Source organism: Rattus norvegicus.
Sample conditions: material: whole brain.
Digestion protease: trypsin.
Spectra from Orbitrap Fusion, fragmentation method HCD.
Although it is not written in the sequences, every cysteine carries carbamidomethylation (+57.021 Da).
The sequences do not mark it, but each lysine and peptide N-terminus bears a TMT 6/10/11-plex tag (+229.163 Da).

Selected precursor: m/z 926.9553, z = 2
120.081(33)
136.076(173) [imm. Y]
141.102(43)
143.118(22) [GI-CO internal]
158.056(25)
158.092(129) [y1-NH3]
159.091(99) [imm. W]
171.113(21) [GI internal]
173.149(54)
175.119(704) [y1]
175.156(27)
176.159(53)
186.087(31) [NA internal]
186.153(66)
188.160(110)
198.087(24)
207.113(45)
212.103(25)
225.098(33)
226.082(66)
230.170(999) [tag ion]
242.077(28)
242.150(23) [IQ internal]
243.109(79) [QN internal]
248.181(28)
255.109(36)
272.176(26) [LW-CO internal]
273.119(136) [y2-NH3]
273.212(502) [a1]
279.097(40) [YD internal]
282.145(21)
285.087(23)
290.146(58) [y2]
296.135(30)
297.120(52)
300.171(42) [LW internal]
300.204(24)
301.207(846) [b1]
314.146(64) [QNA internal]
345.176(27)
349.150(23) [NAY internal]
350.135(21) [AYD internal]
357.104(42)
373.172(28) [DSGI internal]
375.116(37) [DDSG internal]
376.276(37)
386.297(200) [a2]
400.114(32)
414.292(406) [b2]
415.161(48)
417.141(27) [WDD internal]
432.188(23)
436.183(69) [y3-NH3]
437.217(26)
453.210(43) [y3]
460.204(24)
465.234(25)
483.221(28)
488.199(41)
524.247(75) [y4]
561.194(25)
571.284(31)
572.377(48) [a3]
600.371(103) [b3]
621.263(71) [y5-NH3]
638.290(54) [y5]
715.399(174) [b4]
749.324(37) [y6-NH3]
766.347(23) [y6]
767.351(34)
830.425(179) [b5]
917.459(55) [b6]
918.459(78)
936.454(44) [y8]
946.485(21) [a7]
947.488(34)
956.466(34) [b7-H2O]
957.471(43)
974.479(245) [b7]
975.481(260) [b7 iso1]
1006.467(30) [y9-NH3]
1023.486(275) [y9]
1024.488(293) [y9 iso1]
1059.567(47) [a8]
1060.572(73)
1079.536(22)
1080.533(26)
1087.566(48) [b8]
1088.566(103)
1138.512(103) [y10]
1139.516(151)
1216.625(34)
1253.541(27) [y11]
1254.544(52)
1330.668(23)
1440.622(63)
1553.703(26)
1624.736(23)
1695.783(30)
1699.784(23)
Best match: ALWDDSGIQNAYDR (0.99)
Mass error: +0.3 ppm | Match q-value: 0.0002 | Source protein: Guanine nucleotide-binding protein subunit alpha-13 (Gna13, Q6Q7Y5) | Location: 151-164 | Organism: Rattus norvegicus | Measured neutral mass: 1851.896 Da | Order not shown by the fragments: none